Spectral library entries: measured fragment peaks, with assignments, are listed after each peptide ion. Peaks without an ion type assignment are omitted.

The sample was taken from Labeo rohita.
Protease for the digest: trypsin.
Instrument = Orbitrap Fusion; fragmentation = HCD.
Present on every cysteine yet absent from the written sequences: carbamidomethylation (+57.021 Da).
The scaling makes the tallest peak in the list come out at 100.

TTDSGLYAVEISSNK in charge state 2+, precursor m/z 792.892
1010.506/100 = y9,
847.441/69 = y8,
435.216/62 = y4,
677.338/46 = y6,
175.106/46 = a2,
776.407/44 = y7,
136.074/43 = imm(Y),
129.101/42 = y1-H2O,
203.101/34 = b2,
1382.661/28 = y13,
1123.585/26 = y10,
348.185/26 = y3,
1180.612/24 = y11,
130.085/23 = y1-NH3,
185.090/22 = b2-H2O,
575.264/18 = b6,
1267.640/18 = y12,
720.322/18 = b7-H2O,
444.169/17 = b5-H2O,
548.302/17 = y5,
300.116/16 = b3-H2O,
557.250/15 = b6-H2O,
147.112/14 = y1,
462.184/14 = b5,
318.129/13 = b3,
261.153/11 = y2,
201.124/10 = IS internal,
171.112/10 = GL internal,
203.066/9 = DS internal
Certainty: 99%

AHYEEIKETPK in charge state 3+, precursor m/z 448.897
129.101/100 = y1-H2O,
209.101/50 = b2,
244.164/33 = y2,
110.070/33 = imm(H),
102.054/29 = imm(E),
136.074/26 = imm(Y),
147.111/26 = y1,
130.085/24 = y1-NH3,
602.348/20 = y5,
425.213/17 = y10+++,
474.249/17 = y4,
568.794/16 = y9++,
630.246/16 = b5,
181.107/16 = a2,
501.210/16 = b4,
358.215/14 = y6++,
226.153/12 = y2-H2O,
844.464/12 = y7,
372.164/11 = b3
Certainty: 99%

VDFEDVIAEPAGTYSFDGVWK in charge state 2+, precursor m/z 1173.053
1328.619/100 = y12 M+1,
1327.617/83 = y12,
606.235/55 = b5,
1528.694/33 = y14 M+1,
392.142/32 = DFE internal,
507.168/28 = DFED internal,
705.303/28 = b6,
1527.690/25 = y14,
1457.658/20 = y13 M+1,
489.278/19 = y4,
491.211/18 = b4,
120.080/15 = imm(F),
1456.658/15 = y13,
1641.776/15 = y15 M+1,
333.189/12 = y2,
838.400/12 = y7,
1640.776/12 = y15,
588.225/12 = b5-H2O,
604.298/10 = y5,
578.243/10 = a5,
277.116/10 = FE internal,
1160.533/9 = y10 M+1,
463.214/9 = a4,
263.100/9 = DF internal,
362.169/8 = b3,
215.100/8 = b2,
1159.522/8 = y10,
344.144/8 = EDV internal,
328.184/7 = DVI internal,
1001.459/7 = y8,
1439.658/7 = y13-H2O M+1,
1438.662/6 = y13-H2O,
1309.604/6 = y12-H2O,
751.370/6 = y6,
818.389/6 = b7,
235.106/6 = SF internal,
314.167/5 = IAE internal,
687.295/5 = b6-H2O,
889.421/5 = b8,
187.106/4 = a2,
399.220/4 = DVIA internal
Certainty: 99%

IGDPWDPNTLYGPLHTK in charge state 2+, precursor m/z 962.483
1240.654/100 = y11,
399.163/52 = DPW internal,
684.294/34 = b6,
1355.679/26 = y12,
652.373/26 = y6,
820.419/18 = y14++ M+1,
284.137/15 = PW internal,
819.913/15 = y14++,
569.272/14 = b5,
815.431/13 = y7,
256.143/10 = PW-CO internal,
1223.650/9 = y11-NH3,
620.835/9 = y11++,
1029.556/8 = y9,
110.070/8 = imm(H),
147.112/8 = y1,
334.175/8 = LYG internal,
159.090/7 = imm(W),
514.185/7 = DPWD internal,
136.074/6 = imm(Y),
129.101/6 = y1-H2O,
215.137/5 = TL internal,
171.111/5 = b2
Certainty: 99%

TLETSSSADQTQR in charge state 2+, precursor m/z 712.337
187.143/100 = a2,
1080.477/67 = y10,
215.137/61 = b2,
892.401/40 = y8,
1209.518/37 = y11,
979.428/36 = y9,
805.371/26 = y7,
718.336/18 = y6
Certainty: 99%